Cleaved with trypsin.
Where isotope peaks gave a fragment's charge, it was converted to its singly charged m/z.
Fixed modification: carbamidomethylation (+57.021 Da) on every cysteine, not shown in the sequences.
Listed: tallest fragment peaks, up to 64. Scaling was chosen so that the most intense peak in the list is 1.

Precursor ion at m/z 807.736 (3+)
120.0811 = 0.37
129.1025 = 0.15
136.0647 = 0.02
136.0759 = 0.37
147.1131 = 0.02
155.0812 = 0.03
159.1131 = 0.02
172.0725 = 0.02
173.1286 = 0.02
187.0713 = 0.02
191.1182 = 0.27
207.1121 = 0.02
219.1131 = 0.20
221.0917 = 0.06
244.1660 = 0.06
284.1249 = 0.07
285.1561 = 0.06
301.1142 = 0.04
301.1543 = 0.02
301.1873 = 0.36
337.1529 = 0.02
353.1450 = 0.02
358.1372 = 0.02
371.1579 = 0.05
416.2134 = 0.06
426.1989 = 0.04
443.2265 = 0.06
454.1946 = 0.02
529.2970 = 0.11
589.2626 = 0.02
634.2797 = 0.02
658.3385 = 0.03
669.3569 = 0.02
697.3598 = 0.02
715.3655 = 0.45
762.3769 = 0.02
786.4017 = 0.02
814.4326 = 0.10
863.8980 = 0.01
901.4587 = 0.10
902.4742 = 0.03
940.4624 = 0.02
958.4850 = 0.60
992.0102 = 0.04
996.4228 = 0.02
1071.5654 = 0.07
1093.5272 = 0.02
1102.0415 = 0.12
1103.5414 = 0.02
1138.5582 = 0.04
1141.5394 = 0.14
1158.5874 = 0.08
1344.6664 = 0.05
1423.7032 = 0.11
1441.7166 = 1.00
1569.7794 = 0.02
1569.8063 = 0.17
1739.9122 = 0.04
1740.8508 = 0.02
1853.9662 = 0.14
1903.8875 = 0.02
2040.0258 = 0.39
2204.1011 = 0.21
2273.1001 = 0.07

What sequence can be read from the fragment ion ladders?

The uncharged mass of the precursor at m/z 807.736 (3+) is 2420.186 Da.

The y ladder begins at 19.018 (water plus a proton) and is read from the C-terminus:
y1 147.1131: +128.0953 = K
y2 244.1660: +97.0529 = P
y3 301.1873: +57.0213 = G
y4 416.2134: +115.0261 = D
y5 529.2970: +113.0836 = L/I
y6 658.3385: +129.0415 = E
y7 715.3655: +57.0270 = G
y8 814.4326: +99.0671 = V
y9 901.4587: +87.0261 = S
y10 958.4850: +57.0263 = G
y11 1071.5654: +113.0804 = L/I
y12 1158.5874: +87.0220 = S
y ion 1344.6664: +186.0790 = a mass that would fit W, or A + D, or E + G
y ion 1441.7166: +97.0502 = P
y ion 1569.8063: +128.0897 = K
y ion 1739.9122: +170.1059 = a mass that would fit A + V, or G + L/I
y ion 1853.9662: +114.0540 = N
y ion 2040.0258: +186.0596 = a mass that would fit W, or A + D, or E + G
Subtract the last y ion from the whole peptide (MH+): 381.17 = a gap of unknown composition

Putting the steps together: {381.17}{186.0596}N{170.1059}KP{186.0790}SLGSVGELDGPK. This is not a full sequence. Mass does not tell L from I, so L stands for either.

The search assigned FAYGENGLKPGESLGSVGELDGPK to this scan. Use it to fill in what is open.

381.17: FAY, 381.169 by calculation
186.0596: GE, 186.064 by calculation
170.1059: GL, 170.106 by calculation
186.0790: GE, 186.064 by calculation
The peptide's calculated mass is 2420.186 Da.

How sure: 99%
Fragment annotation: 120.0811 = immonium F, 129.1025 = y1-H2O, 136.0759 = immonium Y, 147.1131 = y1, 155.0812 = internal PG, 172.0725 = internal NG, 187.0713 = internal GE, 191.1182 = a2, 219.1131 = b2, 221.0917 = internal YG, 244.1660 = y2, 284.1249 = internal PGE, 285.1561 = internal NGL, 301.1142 = internal GEN, 301.1873 = y3, 358.1372 = internal GENG, 371.1579 = internal PGES, 416.2134 = y4, 529.2970 = y5, 658.3385 = y6, 697.3598 = y7-H2O, 715.3655 = y7, 814.4326 = y8, 901.4587 = y9, 940.4624 = y10-H2O, 958.4850 = y10, 992.0102 = y20 2+, 1071.5654 = y11, 1093.5272 = y22-NH3 2+, 1102.0415 = y22 2+, 1158.5874 = y12, 1344.6664 = y14, 1423.7032 = y15-H2O, 1441.7166 = y15, 1569.8063 = y16, 1739.9122 = y18, 1853.9662 = y19, 2040.0258 = y21